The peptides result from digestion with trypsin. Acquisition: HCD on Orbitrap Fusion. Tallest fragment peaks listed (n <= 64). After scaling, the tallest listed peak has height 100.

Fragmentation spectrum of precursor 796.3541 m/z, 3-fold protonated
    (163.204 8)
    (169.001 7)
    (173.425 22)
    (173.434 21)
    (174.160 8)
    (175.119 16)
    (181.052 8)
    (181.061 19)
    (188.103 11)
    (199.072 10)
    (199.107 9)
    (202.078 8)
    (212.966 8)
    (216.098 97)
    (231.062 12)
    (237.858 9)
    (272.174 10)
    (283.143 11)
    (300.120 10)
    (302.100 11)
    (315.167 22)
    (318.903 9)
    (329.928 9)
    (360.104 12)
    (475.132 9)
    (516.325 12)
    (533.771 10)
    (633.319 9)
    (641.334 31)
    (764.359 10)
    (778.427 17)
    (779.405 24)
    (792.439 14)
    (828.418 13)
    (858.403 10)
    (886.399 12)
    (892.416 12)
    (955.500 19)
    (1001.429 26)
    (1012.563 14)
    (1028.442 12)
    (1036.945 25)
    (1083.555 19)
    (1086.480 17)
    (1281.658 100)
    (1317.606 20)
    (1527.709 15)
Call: SQVADDEDMDPTQYFENRVK, probability 99%
Mods: none
Monoisotopic mass: 2386.0383 Da
Share of listed intensity explained: 63%
Cleavages seen: 10 of 19
Order not fixed by the main ion series: S1-Q2, E7-D8, M9-D10, P11-T12, F15-E16, N17-K20
Peak assignments: 516.33 (y(4)) | 792.44 (y(6)) | 955.50 (y(7)) | 1083.56 (y(8)) | 1281.66 (y(10)) | 641.33 (y(10)(2+)) | 1527.71 (y(12)) | 764.36 (y(12)(2+)) | 886.40 (y(14)(2+)) | 1001.43 (y(16)(2+)) | 1036.95 (y(17)(2+)) | 1086.48 (y(18)(2+)) | 216.10 (b(2)) | 315.17 (b(3)) | 533.77 (y(8)-NH3(2+)) | 1028.44 (y(17)-NH3(2+)) | 199.07 (b(2)-NH3) | 188.10 (a(2)) | 199.11 (int(PT)) | 231.06 (int(DD)) | 302.10 (int(ADD)) | 360.10 (int(DDE)) | 475.13 (int(DDED))